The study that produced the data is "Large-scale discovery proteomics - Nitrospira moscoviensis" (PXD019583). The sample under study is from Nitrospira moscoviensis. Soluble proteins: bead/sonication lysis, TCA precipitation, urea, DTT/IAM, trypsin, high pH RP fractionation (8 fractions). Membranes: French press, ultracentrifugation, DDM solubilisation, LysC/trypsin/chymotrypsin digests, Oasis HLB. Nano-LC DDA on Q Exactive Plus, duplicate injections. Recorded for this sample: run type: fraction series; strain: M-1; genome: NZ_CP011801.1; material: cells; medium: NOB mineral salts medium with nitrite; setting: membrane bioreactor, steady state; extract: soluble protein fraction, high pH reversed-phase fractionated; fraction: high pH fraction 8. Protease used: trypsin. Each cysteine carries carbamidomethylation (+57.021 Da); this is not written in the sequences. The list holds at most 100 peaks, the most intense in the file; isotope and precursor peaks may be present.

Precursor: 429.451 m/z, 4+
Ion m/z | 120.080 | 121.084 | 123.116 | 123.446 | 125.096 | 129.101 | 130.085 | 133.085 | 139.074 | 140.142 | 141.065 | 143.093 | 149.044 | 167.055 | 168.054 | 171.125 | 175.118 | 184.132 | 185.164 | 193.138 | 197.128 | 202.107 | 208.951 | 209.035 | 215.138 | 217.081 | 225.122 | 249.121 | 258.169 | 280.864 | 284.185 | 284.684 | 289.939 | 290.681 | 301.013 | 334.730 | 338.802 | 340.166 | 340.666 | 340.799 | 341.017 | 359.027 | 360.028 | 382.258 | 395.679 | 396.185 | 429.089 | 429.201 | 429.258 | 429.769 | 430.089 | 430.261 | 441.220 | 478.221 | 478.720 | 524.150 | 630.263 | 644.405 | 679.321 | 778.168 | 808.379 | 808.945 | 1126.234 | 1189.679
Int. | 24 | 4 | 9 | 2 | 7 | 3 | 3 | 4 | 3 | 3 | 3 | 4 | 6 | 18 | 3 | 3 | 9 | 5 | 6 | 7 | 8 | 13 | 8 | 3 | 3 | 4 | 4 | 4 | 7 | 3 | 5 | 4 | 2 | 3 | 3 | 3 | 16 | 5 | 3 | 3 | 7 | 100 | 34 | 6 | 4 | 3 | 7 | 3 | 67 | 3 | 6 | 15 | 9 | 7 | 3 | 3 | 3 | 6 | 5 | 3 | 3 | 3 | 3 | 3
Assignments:
* 120.08 = imm F
* 121.08 = imm F isotope
* 175.12 = y1+
* 215.14 = a2+
* 225.12 = b2-H2O+
* 340.17 = y5++
* 340.67 = y5++ isotope
* 395.68 = y6-H2O++
* 396.19 = y6-H2O++ isotope
* 441.22 = y3+
* 478.22 = y7++
* 478.72 = y7++ isotope
* 679.32 = y5+
* 808.38 = y6+
Proposed peptides:
- ELGMDTLFETHHER, 0.90
Mods: none
Formula: C73H111N21O25S
Bonds covered: 5 of 13
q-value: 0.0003